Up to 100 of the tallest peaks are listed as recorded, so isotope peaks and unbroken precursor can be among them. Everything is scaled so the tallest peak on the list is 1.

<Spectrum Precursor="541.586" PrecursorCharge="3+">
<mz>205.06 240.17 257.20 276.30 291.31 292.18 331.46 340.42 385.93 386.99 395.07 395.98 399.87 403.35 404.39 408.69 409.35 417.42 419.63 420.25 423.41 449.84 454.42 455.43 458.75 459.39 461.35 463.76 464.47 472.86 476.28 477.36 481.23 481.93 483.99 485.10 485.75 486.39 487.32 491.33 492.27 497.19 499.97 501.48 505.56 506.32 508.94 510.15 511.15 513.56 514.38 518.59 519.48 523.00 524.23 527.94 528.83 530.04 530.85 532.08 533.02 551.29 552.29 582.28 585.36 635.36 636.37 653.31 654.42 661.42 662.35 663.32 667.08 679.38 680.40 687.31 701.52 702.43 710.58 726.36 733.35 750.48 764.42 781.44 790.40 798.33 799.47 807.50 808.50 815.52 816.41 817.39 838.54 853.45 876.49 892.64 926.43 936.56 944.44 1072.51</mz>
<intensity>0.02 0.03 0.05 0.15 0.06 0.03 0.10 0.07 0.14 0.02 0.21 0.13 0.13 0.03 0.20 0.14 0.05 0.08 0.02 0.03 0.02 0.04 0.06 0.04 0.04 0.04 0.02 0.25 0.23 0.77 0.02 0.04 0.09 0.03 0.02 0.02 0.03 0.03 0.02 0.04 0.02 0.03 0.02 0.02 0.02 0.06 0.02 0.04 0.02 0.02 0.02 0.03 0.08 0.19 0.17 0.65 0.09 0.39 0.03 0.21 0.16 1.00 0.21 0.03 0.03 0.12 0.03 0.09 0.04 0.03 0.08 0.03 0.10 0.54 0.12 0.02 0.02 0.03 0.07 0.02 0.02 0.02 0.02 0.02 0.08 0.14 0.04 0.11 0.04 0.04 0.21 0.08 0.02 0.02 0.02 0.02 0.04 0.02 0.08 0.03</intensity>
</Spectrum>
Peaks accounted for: y5²⁺ (276.30), y3 (291.31), b7-H2O²⁺ (399.87), y7²⁺ (404.39), b7²⁺ (408.69), b8-H2O²⁺ (463.76), b8²⁺ (472.86), y8²⁺ (485.75), b9-H2O²⁺ (527.94), y5 (551.29), y5 M+1 (552.29), b5 (582.28), b10²⁺ (585.36), b6-H2O (635.36), b6-H2O M+1 (636.37), b6 (653.31), b6 M+1 (654.42), y6-H2O (661.42), y6-NH3 (662.35), y6-NH3 M+1 (663.32), b11²⁺ (667.08), y6 (679.38), y6 M+1 (680.40), y7-NH3 (790.40), b7-H2O (798.33), b7-H2O M+1 (799.47), y7 (807.50), y7 M+1 (808.50), b7 (816.41), b7 M+1 (817.39), b8 (944.44), b9 (1072.51)
Interpretation: ETHVDAYQQPYSGK
Probability correct: 0.99
Modified residues: none
Elemental formula: C71H103N19O25
Intensity explained: 59%
Bonds covered: 7 of 13
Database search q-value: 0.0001
Stretches of unproven order: E1-D5, S12-K14

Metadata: Organisms in this study: Bathymodiolus thermophilus and Bathymodiolus azoricus. Sample details: material: gill tissue. Peptides were generated by digestion with trypsin. Low-resolution MS/MS; allow 0.5 m/z on fragment masses.